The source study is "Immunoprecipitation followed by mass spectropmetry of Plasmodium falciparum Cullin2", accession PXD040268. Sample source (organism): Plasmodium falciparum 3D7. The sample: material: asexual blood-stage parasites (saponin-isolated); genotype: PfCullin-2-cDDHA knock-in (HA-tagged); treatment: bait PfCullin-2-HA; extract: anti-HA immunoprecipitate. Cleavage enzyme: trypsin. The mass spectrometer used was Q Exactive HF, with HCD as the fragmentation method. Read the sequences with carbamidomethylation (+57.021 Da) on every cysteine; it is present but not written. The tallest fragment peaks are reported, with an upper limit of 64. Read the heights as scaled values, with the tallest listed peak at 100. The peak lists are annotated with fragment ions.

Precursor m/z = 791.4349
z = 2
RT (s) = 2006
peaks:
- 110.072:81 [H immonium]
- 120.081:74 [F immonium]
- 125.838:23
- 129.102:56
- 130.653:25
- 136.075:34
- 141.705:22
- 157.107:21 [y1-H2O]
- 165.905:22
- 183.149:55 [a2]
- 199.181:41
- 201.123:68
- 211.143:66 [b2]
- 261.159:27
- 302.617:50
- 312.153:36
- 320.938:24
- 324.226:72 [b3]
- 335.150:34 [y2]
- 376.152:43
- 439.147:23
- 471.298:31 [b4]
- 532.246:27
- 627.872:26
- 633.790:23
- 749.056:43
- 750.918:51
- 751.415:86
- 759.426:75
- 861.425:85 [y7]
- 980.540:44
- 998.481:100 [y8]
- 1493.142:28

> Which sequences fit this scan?
PLLFLHGILNECR - 99%

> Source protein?
Exported protein 2 (PF3D7_1471100, Q8IKC8), residues 129 to 141.